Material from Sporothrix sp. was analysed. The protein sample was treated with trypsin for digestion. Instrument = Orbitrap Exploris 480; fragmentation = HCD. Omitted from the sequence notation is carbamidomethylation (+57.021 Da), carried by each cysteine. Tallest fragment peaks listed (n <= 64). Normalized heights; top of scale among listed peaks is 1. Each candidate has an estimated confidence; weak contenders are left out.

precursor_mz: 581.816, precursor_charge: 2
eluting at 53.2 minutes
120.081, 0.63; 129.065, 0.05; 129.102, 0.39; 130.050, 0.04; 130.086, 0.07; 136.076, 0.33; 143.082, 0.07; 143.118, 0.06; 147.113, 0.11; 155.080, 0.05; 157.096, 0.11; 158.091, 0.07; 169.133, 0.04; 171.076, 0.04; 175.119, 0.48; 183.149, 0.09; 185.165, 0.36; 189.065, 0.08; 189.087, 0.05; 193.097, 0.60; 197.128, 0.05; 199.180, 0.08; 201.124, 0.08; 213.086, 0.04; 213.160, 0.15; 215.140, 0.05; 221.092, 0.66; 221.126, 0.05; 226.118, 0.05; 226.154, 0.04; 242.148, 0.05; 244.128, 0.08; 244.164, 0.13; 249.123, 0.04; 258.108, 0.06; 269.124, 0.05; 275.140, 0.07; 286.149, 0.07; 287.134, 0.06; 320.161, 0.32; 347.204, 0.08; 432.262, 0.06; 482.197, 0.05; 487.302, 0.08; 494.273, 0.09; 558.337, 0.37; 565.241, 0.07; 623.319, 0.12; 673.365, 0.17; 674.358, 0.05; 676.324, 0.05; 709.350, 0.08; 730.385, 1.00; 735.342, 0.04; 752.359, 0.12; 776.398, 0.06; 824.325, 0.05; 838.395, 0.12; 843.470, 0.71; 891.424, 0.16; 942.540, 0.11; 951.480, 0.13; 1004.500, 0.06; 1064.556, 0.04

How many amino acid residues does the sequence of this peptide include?
The peptide is 11 residues long.

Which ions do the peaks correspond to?
730.385 = y7, 843.470 = y8, 221.092 = b2, 193.097 = a2, 175.119 = y1, 558.337 = y5, 185.165 = internal VI-CO, 136.076 = imm Y, 320.161 = b3, 673.365 = y6, 213.160 = internal VI, 942.540 = y9, 487.302 = y4, 286.149 = y2-NH3, 143.082 = internal AA, 158.091 = y1-NH3, 258.108 = internal DAA, 676.324 = b7, 242.148 = internal LQ

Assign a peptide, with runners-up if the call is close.
GYVIGDAALQR
Certainty: confident, 99%

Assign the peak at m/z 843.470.
What appears at m/z 843.470 is y8, namely the last 8 residues (IGDAALQR), charge 1+.

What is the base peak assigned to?
That peak, m/z 730.385, is y7: the last 7 residues (GDAALQR), charge 1+.